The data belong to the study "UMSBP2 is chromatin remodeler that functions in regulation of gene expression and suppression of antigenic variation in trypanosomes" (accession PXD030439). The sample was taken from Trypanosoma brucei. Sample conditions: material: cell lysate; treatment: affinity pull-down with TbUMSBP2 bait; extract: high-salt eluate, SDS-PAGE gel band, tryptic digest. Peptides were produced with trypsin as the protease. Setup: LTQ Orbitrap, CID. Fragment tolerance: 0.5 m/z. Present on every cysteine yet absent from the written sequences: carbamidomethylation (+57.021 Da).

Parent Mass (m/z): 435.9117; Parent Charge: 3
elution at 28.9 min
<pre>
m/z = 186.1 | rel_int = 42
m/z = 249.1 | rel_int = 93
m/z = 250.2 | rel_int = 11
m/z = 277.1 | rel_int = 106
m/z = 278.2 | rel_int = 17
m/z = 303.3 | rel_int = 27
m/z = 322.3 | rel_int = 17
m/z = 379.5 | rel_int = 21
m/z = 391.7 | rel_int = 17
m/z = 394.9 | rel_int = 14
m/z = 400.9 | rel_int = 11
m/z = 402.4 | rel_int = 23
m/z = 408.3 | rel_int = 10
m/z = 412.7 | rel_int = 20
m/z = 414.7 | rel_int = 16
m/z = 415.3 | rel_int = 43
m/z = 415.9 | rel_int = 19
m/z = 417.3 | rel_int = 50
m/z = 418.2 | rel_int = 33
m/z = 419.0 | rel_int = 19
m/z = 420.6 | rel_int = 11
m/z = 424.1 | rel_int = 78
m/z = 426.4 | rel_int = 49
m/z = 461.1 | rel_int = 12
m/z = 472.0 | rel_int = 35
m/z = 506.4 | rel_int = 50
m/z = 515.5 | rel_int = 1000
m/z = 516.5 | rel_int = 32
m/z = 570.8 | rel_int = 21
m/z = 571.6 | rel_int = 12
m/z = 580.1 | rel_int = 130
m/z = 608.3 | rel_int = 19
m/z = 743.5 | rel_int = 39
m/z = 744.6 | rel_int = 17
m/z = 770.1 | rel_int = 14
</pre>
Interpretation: FESLADKLVQR
ID confidence: confident
Calculated monoisotopic mass: 1304.7089 Da
Precursor mass error: +3.4 ppm
Explained intensity: 71%
Source protein: Heat shock 70 kDa protein, mitochondrial, putative (Tb06.4F7.750, Q585X3)
Position in protein: 325-335
Observed mass: 1304.713 Da
Stretches of unproven order: A5-L8, Q10-R11
Matched peaks: {"249.1": "a2", "277.1": "b2", "303.3": "y2", "402.4": "y3", "415.3": "y7²⁺", "472.0": "y8²⁺", "506.4": "y9-H2O²⁺", "515.5": "y4 or y9²⁺", "580.1": "y10²⁺"}